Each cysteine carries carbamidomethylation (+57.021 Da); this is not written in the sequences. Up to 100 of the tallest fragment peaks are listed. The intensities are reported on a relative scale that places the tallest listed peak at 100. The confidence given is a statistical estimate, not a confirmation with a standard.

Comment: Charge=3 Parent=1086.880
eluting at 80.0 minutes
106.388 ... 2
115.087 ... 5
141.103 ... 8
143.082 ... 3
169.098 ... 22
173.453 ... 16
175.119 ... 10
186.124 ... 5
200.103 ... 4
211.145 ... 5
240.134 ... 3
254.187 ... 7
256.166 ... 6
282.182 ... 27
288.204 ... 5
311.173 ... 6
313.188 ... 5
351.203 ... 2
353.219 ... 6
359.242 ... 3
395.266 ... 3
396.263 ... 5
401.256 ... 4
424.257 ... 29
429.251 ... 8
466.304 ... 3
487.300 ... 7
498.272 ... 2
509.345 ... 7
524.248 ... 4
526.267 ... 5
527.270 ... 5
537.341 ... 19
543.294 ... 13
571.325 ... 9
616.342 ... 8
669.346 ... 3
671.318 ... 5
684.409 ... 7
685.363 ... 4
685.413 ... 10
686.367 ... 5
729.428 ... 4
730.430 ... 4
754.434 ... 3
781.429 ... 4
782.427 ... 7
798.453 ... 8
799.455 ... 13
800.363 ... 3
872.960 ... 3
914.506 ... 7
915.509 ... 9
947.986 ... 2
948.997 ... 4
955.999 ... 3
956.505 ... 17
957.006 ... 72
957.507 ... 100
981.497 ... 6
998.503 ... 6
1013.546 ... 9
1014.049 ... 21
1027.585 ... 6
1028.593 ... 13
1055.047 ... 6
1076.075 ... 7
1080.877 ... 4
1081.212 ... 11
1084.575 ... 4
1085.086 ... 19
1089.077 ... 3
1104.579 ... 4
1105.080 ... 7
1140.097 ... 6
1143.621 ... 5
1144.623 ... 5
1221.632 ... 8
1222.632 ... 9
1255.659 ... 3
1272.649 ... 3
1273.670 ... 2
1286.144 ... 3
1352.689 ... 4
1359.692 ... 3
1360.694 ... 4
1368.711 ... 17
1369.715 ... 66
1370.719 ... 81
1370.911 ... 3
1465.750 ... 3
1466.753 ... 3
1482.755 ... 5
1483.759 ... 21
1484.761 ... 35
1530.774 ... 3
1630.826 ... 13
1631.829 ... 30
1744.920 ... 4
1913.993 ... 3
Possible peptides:
* QALNNFEYAVLSASADVSNALVSYNKNVEK [0.90]
Elemental formula: C143H224N38O49 | Calculated monoisotopic mass: 3257.6204 Da | Backbone bonds with an ion: 11 of 29 | Order not shown by the fragments: Q1-A2, S12-V17, S18-V22, S23-K30
Assignments: 200.103 = b(2), 313.188 = b(3), 524.248 = b(5)-17, 671.318 = b(6)-17, 800.363 = b(7)-17, 981.497 = y(8), 998.503 = y(19)^2+, 1055.047 = y(20)^2+, 1080.877 = precursor-18^3+, 1081.212 = precursor-17^3+, 1104.579 = y(21)^2+, 1105.080 = y(21)^2+ M+1, 1140.097 = y(22)^2+, 1221.632 = y(23)^2+, 1286.144 = y(24)^2+, 1359.692 = y(25)^2+, 1465.750 = y(13), 1466.753 = y(13) M+1

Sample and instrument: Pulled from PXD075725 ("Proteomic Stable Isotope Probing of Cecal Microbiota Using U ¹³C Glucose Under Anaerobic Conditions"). Conditions of this sample: organism: mouse cecal microbiota; treatment: 100% U-13C glucose labelling; medium: deoxygenated M9 medium with 0.3 g/L sodium thioglycolate; setting: anaerobic incubation. Digestion was done with trypsin. Spectra were recorded on Orbitrap Fusion Lumos using HCD fragmentation.